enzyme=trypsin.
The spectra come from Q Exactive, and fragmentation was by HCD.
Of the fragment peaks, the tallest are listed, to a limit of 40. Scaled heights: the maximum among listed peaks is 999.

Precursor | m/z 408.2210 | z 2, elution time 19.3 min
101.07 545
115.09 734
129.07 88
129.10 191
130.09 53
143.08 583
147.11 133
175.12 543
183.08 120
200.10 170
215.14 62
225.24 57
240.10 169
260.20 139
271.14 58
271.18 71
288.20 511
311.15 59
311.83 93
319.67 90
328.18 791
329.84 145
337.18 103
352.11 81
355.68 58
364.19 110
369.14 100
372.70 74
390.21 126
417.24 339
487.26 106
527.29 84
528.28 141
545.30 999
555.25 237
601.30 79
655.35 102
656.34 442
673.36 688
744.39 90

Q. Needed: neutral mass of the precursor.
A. 814.427 Da, where the mass equals 2 times (m/z − 1.00728).

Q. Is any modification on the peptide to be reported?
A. No.

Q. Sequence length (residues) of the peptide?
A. Length: 7 residues.

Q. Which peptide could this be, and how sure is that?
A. AAQQELR - 99%

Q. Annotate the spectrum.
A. 101.07 is Imm-Q; 115.09 is a2; 143.08 is b2; 175.12 is y1; 200.10 is int(AQ); 271.14 is b3; 271.18 is y2-NH3; 288.20 is y2; 328.18 is y5-H2O²⁺; 337.18 is y5²⁺; 364.19 is y6-NH3²⁺; 372.70 is y6²⁺; 417.24 is y3; 527.29 is y4-H2O; 528.28 is y4-NH3; 545.30 is y4; 655.35 is y5-H2O; 656.34 is y5-NH3; 673.36 is y5; 744.39 is y6

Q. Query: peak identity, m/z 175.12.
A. m/z: 175.12 | Ion: y1 | Description: the last residue (R), charge 1+

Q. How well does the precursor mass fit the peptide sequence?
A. Error -2.8 ppm vs. calculated m/z 408.2221.